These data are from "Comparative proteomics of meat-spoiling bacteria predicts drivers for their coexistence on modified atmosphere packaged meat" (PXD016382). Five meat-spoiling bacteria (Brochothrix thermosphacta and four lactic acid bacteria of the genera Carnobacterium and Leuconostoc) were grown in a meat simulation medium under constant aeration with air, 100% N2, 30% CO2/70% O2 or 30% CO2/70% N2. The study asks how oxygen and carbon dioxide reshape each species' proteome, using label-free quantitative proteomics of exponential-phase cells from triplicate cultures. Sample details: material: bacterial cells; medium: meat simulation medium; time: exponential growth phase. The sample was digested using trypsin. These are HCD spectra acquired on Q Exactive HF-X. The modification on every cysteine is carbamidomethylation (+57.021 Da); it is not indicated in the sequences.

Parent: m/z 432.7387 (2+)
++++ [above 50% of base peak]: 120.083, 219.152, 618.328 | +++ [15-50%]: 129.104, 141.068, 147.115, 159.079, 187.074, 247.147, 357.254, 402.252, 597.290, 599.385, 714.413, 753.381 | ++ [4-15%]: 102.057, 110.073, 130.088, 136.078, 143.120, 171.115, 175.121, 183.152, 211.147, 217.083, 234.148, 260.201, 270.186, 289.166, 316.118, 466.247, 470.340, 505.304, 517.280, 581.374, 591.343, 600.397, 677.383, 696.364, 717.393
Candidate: FVTDIGGR
Certainty: 0.99
Molecular formula: C38H61N11O12
Calculated monoisotopic mass: 863.4501 Da
Precursor mass error: +14.7 ppm
Explained intensity: 50%
Cleavages seen: 6 of 7
Precursor neutral mass: 863.463 Da
Order not shown by the fragments: none
Peak labels: 175.121: y1, 289.166: y3, 402.252: y4, 517.280: y5, 618.328: y6, 717.393: y7, 247.147: b2, 219.152: a2, 143.120: internal IG-CO, 171.115: internal IG, 217.083: internal TD, 120.083: imm. F